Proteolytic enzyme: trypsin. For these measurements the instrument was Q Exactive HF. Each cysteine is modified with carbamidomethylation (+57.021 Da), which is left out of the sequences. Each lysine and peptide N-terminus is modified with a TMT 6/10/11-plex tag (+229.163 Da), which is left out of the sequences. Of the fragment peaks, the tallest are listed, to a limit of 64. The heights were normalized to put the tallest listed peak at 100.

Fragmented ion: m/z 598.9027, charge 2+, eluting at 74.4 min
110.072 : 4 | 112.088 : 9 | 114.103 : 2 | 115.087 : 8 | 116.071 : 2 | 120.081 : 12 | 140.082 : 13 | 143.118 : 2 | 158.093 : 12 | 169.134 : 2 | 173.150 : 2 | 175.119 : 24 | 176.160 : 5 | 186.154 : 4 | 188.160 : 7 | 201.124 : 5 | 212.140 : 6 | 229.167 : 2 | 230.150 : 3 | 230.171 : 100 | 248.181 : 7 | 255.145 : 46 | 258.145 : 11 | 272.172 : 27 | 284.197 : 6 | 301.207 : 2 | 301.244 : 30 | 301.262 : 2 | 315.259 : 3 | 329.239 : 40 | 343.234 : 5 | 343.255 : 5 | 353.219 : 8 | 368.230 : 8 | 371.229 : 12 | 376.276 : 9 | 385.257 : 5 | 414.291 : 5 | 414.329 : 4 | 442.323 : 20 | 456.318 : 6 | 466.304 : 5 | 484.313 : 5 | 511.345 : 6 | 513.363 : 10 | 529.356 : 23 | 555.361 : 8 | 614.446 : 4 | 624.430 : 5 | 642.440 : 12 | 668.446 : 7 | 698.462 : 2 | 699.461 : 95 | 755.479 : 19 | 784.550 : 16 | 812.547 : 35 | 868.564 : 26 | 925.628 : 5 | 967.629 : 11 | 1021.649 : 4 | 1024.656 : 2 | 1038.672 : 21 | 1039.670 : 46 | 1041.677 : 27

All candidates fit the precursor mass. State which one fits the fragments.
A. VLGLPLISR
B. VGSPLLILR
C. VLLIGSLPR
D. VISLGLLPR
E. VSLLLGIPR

D, that is, VISLGLLPR. The counts of b and y ions that match are 6 for A, 3 for B, 9 for C, 14 for D and 11 for E.

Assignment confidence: 99%
Peak identities:
- 112.088: immonium R-NH3
- 158.093: y1-NH3
- 175.119: y1
- 201.124: internal IS
- 230.171: cleaved tag
- 255.145: y2-NH3
- 258.145: internal SLG
- 272.172: y2
- 284.197: internal LGL
- 301.244: a1
- 329.239: b1
- 368.230: y3-NH3
- 371.229: internal ISLG
- 385.257: y3
- 414.329: a2
- 442.323: b2
- 511.345: b3-H2O
- 529.356: b3
- 555.361: y5
- 614.446: a4
- 624.430: b4-H2O
- 642.440: b4
- 668.446: y6
- 699.461: b5
- 755.479: y7
- 784.550: a6
- 812.547: b6
- 868.564: y8
- 925.628: b7